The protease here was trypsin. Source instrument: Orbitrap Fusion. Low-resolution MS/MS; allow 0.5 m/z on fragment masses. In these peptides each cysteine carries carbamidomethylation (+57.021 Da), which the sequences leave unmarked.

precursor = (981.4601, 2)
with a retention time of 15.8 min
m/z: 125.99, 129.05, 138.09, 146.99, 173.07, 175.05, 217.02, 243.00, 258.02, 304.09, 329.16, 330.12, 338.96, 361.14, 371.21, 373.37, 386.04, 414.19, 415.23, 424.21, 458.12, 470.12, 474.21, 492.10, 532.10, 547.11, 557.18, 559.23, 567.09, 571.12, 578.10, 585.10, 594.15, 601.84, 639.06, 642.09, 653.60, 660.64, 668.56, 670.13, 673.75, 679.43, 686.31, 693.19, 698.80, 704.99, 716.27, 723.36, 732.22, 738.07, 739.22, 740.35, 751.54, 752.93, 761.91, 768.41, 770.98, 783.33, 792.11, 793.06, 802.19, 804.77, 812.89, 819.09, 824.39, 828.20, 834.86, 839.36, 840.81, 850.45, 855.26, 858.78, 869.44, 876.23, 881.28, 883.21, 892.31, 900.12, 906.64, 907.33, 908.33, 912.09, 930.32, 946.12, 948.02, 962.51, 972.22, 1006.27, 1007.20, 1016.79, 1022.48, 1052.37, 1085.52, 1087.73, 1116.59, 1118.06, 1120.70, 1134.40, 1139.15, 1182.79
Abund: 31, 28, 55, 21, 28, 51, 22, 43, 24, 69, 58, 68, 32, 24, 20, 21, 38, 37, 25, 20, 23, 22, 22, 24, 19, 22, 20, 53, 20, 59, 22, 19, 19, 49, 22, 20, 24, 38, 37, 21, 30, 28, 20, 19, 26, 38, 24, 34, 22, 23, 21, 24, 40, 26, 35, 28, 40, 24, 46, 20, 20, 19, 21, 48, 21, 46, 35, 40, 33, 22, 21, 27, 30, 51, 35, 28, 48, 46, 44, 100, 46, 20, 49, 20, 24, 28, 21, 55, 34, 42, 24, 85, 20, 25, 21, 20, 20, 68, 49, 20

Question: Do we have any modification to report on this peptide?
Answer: No reportable modification.

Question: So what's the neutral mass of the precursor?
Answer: Take the m/z, subtract 1.00728, multiply what remains by 2, and you get 1960.906 Da.

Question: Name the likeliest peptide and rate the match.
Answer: IESLQQEQVDSSAQDER [99%]

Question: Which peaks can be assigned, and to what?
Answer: 175.05 = y1, 243.00 = b2, 304.09 = y2, 330.12 = b3, 547.11 = y4, 571.12 = b5, 704.99 = y6, 792.11 = y7, 793.06 = y7 iso1, 828.20 = b7, 907.33 = y8, 908.33 = y8 iso1, 972.22 = precursor-H2O 2+, 1006.27 = y9, 1007.20 = y9 iso1, 1134.40 = y10

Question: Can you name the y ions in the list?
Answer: y1, y2, y4, y6, y7, y8, y9 and y10.

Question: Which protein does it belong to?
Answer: Golgin-245 (Golgin245, Q9W1R3, Drosophila melanogaster), residues 853 to 869.